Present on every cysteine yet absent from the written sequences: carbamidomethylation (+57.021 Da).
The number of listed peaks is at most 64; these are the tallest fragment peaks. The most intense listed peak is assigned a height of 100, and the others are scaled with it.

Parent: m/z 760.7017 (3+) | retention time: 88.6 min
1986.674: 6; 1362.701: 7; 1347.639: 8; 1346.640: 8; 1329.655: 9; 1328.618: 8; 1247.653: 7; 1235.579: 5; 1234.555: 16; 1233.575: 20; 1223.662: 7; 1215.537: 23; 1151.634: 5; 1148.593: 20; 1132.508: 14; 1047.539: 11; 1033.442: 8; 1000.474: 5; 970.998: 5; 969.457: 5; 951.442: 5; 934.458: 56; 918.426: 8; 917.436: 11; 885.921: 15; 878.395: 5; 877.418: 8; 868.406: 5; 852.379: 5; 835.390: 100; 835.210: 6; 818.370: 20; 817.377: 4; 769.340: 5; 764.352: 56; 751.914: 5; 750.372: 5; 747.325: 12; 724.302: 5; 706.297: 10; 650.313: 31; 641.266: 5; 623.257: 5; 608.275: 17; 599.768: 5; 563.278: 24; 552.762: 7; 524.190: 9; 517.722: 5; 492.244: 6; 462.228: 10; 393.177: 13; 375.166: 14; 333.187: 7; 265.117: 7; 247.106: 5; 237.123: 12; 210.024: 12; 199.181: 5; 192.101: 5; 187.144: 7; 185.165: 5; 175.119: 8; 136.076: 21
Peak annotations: 175.12: y1+ +R | 333.19: y3+ +AS | 462.23: y4+ +E | 563.28: y5+ +T | 650.31: y6+ +S | 764.35: y7+ +N | 835.39: y8+ +A | 934.46: y9+ +V | 1047.54: y10+ +I | 1148.59: y11+ +T | 1247.65: y12+ +V | 1362.70: y13+ +D | 750.37: y14++ +H | 265.12: b2+ +YT | 393.18: b3+ +Q | 492.24: b4+ +V | 1033.44: b8+ | 1132.51: b9+ +V | 1346.64: b11+ +TI | 747.33: y7-NH3+ | 817.38: y8-H2O+ | 818.37: y8-NH3+ | 917.44: y9-NH3+ | 885.92: y16-H2O++ | 247.11: b2-H2O+ | 375.17: b3-H2O+ | 1215.54: b10-H2O+ | 608.28: b10-H2O++ | 1328.62: b11-H2O+ | 237.12: a2+ | 136.08: immonium Y | 1347.64: b11+ isotope
Call: YTQVW(ox)SHDVTIVANSTEASR [70%]; none of these [30%]
Precursor neutral mass: 2279.083 Da

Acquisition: Enzymatic digestion was performed using trypsin. Instrument: Orbitrap Fusion (fragmentation by HCD).